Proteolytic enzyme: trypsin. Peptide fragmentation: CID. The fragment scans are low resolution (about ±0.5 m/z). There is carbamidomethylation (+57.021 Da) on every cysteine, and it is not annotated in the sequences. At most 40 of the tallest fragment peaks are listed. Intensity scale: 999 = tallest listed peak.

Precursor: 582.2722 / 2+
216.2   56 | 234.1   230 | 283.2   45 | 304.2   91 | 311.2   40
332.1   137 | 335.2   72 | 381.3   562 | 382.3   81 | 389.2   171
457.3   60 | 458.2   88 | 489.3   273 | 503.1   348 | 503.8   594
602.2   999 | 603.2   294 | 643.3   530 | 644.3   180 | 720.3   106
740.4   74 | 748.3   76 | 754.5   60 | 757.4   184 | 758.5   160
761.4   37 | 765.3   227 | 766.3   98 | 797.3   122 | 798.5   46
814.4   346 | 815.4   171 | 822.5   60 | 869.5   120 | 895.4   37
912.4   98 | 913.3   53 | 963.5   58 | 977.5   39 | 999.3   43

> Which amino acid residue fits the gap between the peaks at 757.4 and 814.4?
The difference is 57.0, which corresponds to glycine (G), residue mass 57.0.

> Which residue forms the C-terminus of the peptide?
That is lysine (K).

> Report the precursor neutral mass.
1162.530 Da; that is (m/z − 1.00728) times 2.

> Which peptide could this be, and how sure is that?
{"EGYGNVYFSK": 0.99}

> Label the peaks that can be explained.
216.2 y2-H2O, 234.1 y2, 332.1 b3-H2O, 381.3 y3, 382.3 y3 iso1, 389.2 b4-H2O, 489.3 y8²⁺, 503.1 b5-H2O, 602.2 b6-H2O, 643.3 y5, 644.3 y5 iso1, 740.4 y6-NH3, 757.4 y6, 765.3 b7-H2O, 797.3 y7-NH3, 798.5 y7-NH3 iso1, 814.4 y7, 815.4 y7 iso1, 912.4 b8-H2O, 977.5 y8, 999.3 b9-H2O

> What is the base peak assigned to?
m/z 602.2: b6-H2O, the first 6 residues (EGYGNV), charge 1+ after loss of water.

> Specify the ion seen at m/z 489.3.
The signal at m/z 489.3 is annotated y8²⁺: the last 8 residues (YGNVYFSK), charge 2+.

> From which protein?
Ribosome-associated protein Y (AZI85_05560, A0A150WIP1, Bdellovibrio bacteriovorus), residues 34 to 43; number of other genes with the same peptide: 2.

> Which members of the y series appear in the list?
y2, y3, y5, y6, y7 and y8.